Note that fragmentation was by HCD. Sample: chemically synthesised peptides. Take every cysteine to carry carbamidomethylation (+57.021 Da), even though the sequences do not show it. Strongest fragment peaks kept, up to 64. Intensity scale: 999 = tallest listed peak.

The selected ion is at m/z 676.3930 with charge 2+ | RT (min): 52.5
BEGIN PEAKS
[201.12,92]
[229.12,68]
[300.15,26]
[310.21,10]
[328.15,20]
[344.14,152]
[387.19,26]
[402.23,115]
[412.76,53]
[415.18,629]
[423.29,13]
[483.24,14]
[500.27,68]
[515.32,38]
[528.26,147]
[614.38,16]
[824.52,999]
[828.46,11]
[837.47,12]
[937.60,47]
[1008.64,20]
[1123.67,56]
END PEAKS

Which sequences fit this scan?
DIDAIPLVLPASK (high, 99%)

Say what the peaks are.
y4 (402.23) | y5 (515.32) | y6 (614.38) | y8 (824.52) | y8²⁺ (412.76) | y9 (937.60) | y10 (1008.64) | y11 (1123.67) | b2 (229.12) | b3 (344.14) | b4 (415.18) | b5 (528.26) | b8 (837.47) | a2 (201.12) | a4 (387.19) | a5 (500.27) | int IDA (300.15) | int PLV (310.21) | int IPLV (423.29)

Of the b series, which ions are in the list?
b2, b3, b4, b5 and b8.

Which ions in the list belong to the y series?
y4, y5, y6, y8, y9, y10 and y11.

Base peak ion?
m/z 824.52 represents y8, namely the last 8 residues (PLVLPASK), charge 1+.